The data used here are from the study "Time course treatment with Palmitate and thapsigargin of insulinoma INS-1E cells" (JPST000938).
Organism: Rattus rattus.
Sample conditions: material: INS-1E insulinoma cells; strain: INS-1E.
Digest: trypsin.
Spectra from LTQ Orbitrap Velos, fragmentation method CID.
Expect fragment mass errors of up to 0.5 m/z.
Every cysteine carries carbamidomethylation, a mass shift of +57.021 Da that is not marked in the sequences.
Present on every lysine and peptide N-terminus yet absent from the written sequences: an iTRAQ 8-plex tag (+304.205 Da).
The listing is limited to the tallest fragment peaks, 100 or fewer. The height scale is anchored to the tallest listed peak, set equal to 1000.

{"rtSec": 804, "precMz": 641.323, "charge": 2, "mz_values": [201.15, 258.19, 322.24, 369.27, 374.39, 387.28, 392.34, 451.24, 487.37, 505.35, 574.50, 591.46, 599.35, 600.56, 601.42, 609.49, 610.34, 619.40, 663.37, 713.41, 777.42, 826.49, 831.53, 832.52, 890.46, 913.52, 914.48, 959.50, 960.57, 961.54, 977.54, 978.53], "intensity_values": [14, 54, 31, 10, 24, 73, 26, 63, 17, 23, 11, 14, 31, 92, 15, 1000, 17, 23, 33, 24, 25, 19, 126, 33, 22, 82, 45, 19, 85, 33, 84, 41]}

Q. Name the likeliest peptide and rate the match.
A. SLNPDEM[+15.9949]R
Conf.: 99%

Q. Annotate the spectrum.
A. 322.24 (y2), 451.24 (y3), 663.37 (y5), 777.42 (y6), 890.46 (y7), 392.34 (b1), 505.35 (b2), 619.40 (b3), 831.53 (b5), 960.57 (b6), 487.37 (b2-H2O), 591.46 (a3), 832.52 (b5 isotope), 961.54 (b6 isotope)